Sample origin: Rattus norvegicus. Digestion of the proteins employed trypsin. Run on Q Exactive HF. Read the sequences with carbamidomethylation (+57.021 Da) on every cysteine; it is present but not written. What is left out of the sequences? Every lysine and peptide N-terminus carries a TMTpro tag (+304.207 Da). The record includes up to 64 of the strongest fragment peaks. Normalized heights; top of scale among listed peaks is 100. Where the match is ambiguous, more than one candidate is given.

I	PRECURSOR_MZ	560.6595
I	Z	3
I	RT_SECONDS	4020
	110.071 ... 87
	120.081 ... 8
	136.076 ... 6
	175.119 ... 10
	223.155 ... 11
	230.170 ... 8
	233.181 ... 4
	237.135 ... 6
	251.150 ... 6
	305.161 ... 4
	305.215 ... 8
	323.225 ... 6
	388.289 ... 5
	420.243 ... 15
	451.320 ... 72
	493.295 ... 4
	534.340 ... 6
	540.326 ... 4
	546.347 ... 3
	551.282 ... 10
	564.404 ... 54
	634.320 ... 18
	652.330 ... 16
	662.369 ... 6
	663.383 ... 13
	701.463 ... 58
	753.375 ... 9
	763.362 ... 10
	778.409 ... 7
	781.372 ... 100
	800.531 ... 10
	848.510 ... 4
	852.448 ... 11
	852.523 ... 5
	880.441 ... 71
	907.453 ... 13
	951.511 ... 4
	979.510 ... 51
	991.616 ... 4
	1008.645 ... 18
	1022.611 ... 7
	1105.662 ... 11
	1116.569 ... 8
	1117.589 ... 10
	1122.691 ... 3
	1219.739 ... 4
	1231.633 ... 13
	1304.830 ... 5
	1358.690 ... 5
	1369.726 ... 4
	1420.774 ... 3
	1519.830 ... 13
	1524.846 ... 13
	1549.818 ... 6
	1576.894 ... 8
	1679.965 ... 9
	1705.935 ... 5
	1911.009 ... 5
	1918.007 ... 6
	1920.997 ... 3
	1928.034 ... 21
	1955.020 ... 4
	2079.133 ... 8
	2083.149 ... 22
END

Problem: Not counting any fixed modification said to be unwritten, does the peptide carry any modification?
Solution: Nope.

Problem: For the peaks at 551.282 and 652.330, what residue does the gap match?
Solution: The spacing comes out at 101.048. That corresponds to threonine (T), residue mass 101.048.

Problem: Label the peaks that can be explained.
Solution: 451.320 -> y1 +K, 564.404 -> y2 +I, 701.463 -> y3 +H, 800.531 -> y4 +V, 420.243 -> b1 +D, 551.282 -> b2 +M, 652.330 -> b3 +T, 781.372 -> b4 +E, 880.441 -> b5 +V, 979.510 -> b6 +V, 1116.569 -> b7 +H, 634.320 -> b3-H2O, 763.362 -> b4-H2O, 753.375 -> a4, 852.448 -> a5, 951.511 -> a6, 1679.965 -> prec, 223.155 -> int HI-CO, 237.135 -> int VH, 251.150 -> int HI, 110.071 -> imm(H), 305.215 -> tag ion

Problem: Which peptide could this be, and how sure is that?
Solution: DMTEVVHIK, 0.99